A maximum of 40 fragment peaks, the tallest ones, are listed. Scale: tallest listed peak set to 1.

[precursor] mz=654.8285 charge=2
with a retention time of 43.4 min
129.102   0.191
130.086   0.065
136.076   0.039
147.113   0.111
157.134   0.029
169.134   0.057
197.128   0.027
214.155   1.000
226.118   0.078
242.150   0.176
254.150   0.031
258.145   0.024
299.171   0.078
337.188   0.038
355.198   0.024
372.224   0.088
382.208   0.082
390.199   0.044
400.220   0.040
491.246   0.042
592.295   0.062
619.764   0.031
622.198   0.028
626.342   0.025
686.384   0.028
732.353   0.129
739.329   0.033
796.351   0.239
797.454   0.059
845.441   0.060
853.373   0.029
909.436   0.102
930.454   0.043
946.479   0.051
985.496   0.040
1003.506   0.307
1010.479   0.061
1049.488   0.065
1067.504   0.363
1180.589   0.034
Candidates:
- [Carbamidomethyl]-ALGTLGM[Oxidation]TTNEK	moderate, 75%
Precursor neutral mass: 1307.642 Da
Assigned peaks:
- 214.155: a2
- 1067.504: y10
- 1003.506: y10-64
- 796.351: y7
- 129.102: y1-18
- 242.150: b2
- 732.353: y7-64
- 147.113: y1
- 909.436: y8
- 372.224: a4
- 382.208: b4-18
- 299.171: b3
- 130.086: y1-17
- 1049.488: y10-18
- 592.295: y5
- 1010.479: y9
- 845.441: y8-64
- 946.479: y9-64
- 390.199: y3
- 491.246: y4
- 400.220: b4
- 1180.589: y11
- 739.329: y6
- 258.145: y2-18

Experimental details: Proteins were cut into peptides with trypsin. The measurements used Orbitrap Exploris 480 as the mass spectrometer and HCD for fragmentation.